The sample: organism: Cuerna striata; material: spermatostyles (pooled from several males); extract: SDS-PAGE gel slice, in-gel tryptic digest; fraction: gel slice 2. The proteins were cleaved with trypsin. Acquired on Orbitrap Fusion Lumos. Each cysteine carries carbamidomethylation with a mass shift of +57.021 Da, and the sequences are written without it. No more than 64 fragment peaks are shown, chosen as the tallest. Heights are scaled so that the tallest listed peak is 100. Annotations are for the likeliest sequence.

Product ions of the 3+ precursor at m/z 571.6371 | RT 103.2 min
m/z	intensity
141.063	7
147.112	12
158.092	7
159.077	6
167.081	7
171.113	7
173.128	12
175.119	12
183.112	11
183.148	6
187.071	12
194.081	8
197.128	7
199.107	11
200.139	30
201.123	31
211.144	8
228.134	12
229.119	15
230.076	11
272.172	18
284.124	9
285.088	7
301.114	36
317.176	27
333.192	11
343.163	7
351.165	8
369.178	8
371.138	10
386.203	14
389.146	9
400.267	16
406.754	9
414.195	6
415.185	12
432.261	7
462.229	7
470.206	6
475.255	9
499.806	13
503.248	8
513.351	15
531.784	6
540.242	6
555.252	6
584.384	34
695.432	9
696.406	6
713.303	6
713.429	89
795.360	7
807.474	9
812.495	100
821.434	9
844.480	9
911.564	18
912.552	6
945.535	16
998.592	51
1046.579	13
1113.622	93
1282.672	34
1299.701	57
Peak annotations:
175.119  y1
272.172  y2
400.267  y3
513.351  y4
584.384  y5
713.429  y6
812.495  y7
406.754  y7 2+
911.564  y8
998.592  y9
499.806  y9 2+
1113.622  y10
1299.701  y11
821.434  y14 2+
187.071  b2
301.114  b3
414.195  b4
158.092  y1-NH3
696.406  y6-NH3
1282.672  y11-NH3
159.077  a2
386.203  a4
200.139  int NI-CO
201.123  int VE-CO
228.134  int NI
229.119  int VE
230.076  int DN
343.163  int DNI
389.146  int WDS
Interpretation: ADNIWDSVVEAIKPR
Posterior probability: 0.99
Alternative assignments: none
Modified residues: none
Molecular formula: C76H121N21O24
Monoisotopic mass: 1711.8893 Da
Matched intensity: 71%
Bonds covered: 14 of 14
Observed mass: 1711.889 Da
Residues whose order the peaks leave open: none